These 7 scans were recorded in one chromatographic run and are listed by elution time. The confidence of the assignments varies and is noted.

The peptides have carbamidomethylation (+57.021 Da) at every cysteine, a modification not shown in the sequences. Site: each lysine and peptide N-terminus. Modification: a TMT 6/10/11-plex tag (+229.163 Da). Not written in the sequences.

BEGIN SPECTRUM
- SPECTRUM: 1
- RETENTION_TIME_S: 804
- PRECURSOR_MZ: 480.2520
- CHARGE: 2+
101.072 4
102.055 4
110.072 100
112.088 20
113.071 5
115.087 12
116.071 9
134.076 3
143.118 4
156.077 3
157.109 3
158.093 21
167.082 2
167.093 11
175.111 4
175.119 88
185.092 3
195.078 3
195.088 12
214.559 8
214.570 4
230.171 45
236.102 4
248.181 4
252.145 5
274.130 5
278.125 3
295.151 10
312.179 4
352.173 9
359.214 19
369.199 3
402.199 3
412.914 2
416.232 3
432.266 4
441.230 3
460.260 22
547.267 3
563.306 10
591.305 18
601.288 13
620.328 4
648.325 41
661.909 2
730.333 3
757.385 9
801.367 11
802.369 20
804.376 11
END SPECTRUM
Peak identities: none made
Top candidate: unknown

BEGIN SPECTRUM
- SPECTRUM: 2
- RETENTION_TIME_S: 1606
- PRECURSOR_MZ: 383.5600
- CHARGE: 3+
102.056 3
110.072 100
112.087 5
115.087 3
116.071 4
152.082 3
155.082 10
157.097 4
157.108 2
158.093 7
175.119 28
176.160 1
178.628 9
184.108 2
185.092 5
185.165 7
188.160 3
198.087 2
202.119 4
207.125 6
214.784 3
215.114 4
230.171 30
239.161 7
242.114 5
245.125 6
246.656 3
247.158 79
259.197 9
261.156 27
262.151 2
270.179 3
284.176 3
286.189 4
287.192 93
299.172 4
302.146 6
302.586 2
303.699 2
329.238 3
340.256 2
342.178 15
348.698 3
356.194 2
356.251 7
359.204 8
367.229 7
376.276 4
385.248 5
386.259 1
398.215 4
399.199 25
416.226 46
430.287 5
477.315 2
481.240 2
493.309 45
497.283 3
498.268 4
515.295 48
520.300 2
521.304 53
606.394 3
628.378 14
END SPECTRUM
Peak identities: none made
Top candidate: not identified
A peptide near this m/z would explain some peaks: GPHLVGPSR/3 at m/z 383.56, with y(1) 175.119, y(2) 262.151, y(3) 359.204, y(4) 416.226, y(5) 515.295, b(3) 521.304, y(6) 628.378

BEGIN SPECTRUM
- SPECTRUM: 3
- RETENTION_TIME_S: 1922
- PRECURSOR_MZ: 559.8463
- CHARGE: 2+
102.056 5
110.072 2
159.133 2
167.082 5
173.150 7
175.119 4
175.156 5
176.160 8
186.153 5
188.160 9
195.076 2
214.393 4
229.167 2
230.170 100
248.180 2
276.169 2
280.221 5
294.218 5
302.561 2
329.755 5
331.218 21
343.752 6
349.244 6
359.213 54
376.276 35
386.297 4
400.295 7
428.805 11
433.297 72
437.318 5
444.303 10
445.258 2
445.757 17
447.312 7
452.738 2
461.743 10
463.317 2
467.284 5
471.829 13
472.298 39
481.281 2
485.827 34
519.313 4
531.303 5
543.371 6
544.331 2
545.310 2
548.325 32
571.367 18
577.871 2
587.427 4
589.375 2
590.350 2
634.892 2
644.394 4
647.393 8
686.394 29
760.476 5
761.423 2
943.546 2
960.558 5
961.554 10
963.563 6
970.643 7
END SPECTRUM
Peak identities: none made
Top candidate: no reliable match

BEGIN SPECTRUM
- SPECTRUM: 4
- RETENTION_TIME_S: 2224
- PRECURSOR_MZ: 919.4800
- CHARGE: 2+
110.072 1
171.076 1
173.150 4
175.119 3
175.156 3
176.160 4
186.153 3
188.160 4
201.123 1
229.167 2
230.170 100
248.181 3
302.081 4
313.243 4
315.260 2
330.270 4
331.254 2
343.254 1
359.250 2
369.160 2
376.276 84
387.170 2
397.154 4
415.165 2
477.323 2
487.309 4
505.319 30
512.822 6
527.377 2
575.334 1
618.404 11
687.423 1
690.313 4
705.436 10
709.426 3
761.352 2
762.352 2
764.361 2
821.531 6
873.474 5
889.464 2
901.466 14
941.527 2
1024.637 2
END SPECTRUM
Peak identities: none made
Top candidate: unidentified

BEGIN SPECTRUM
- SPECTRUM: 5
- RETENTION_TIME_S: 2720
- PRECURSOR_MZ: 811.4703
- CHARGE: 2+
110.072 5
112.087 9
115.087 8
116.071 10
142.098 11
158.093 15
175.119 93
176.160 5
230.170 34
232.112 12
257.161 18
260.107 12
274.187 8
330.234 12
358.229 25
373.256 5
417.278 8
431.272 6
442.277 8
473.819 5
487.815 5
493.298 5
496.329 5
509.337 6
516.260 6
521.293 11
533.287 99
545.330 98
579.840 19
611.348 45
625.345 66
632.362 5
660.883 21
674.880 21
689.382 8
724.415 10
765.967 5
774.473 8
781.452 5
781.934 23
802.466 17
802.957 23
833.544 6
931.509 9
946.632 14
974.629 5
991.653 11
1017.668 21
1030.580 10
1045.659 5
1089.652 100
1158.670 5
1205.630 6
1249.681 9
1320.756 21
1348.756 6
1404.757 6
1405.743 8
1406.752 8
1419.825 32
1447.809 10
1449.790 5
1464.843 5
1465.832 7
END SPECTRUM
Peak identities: none made
Top candidate: unidentified

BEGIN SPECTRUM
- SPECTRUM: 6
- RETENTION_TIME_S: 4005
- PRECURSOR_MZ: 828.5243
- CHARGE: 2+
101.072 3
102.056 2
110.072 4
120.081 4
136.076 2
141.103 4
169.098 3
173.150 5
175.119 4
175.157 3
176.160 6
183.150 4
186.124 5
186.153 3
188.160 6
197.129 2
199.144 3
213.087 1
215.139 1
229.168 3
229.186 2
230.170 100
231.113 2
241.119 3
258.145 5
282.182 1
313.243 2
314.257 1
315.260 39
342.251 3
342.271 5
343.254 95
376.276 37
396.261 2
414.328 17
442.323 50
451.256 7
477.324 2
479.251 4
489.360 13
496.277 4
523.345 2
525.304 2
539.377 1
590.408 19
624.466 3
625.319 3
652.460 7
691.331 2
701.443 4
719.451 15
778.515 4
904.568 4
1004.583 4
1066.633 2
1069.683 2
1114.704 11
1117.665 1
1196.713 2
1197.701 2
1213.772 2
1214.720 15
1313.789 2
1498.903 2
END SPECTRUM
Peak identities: none made
Top candidate: unidentified

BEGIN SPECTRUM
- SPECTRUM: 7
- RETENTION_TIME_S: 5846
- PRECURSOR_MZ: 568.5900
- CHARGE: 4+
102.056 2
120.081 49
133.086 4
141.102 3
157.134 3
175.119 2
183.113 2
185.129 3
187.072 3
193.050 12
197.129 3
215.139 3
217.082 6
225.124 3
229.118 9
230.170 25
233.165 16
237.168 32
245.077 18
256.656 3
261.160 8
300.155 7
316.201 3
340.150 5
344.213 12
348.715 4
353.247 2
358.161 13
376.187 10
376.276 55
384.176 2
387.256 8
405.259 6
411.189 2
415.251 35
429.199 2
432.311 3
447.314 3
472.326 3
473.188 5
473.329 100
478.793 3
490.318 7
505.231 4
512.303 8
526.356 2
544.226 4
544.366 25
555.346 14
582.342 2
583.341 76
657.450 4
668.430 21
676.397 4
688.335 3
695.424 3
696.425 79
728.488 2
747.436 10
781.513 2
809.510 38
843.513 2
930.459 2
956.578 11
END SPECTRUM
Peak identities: none made
Top candidate: unidentified
A peptide near this m/z would explain some peaks: NAPAIIFIDELDAIAPK/4 at m/z 568.09, with y(1) 376.276, b(2) 415.251, y(2) 473.329, b(3) 512.303, y(3) 544.366, b(4) 583.341, y(4) 657.450, b(5) 696.425, y(5) 728.488, b(6) 809.510, y(6) 843.513, b(7) 956.578

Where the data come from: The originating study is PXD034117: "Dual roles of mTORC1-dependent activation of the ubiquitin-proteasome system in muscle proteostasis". Taxonomy: Mus musculus. Peptides were generated by digestion with trypsin. MS instrument: Q Exactive HF.